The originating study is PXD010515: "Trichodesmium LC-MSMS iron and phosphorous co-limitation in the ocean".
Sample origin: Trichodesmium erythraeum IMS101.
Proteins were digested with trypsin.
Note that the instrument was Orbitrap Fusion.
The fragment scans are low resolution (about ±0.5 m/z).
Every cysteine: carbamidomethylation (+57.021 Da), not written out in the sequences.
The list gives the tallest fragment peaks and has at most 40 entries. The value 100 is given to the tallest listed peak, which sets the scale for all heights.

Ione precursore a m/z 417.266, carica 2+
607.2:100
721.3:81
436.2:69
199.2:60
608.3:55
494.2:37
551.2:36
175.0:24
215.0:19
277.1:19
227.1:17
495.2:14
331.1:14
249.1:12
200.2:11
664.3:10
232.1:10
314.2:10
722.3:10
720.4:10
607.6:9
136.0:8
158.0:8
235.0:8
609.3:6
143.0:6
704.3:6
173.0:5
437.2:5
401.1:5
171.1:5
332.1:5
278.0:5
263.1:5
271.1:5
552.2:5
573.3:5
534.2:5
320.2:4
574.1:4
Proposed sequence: IILYVGR
How sure: 0.99
PTMs: none
Formula: C40H68N10O9
Matched intensity: 45%
Bonds covered: 6 of 6
Protein: Glycosyl transferase, group 1 (Tery_0399, Q119F9)
Residues: 201-207
Labelled peaks:
175.0	y1
232.1	y2
331.1	y3
494.2	y4
607.2	y5
720.4	y6
227.1	b2
158.0	y1-NH3
215.0	y2-NH3
314.2	y3-NH3
199.2	a2
136.0	immonium Y
495.2	y4 isotope